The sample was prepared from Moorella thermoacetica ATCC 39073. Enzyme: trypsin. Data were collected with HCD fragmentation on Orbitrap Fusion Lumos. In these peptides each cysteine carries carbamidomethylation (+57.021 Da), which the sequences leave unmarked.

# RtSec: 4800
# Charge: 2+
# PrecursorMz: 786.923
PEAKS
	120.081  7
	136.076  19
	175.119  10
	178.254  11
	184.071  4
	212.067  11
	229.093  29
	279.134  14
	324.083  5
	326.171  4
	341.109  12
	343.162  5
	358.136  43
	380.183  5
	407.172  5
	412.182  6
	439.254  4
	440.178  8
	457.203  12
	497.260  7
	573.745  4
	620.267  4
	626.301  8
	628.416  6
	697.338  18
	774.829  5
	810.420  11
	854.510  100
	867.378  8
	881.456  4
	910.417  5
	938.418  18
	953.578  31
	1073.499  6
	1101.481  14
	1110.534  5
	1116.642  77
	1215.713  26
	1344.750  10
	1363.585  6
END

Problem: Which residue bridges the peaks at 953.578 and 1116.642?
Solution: The spacing of 163.064 matches tyrosine (Y), whose residue mass is 163.063.

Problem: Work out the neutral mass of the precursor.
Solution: 1571.831 Da. Working: subtract the proton mass 1.00728 from the m/z, then multiply by 2.

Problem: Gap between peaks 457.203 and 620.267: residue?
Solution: The separation is 163.064, consistent with tyrosine (Y) at residue mass 163.063.

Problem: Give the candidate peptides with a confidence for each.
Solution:
1) NNEVYVPEVLVAAR: 99%

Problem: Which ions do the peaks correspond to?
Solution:
y1 175.12
y6 628.42
y8 854.51
y9 953.58
y10 1116.64
y11 1215.71
y12 1344.75
b2 229.09
b3 358.14
b4 457.20
b5 620.27
b2-NH3 212.07
b3-NH3 341.11
b4-NH3 440.18
internal-VPE 326.17
internal-NEV 343.16
internal-PEVL 439.25
imm Y 136.08

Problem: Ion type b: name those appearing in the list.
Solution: b2, b3, b4 and b5.

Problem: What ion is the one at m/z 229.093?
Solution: The peak at m/z 229.093 is the ion b2, which here means the first 2 residues (NN), charge 1+.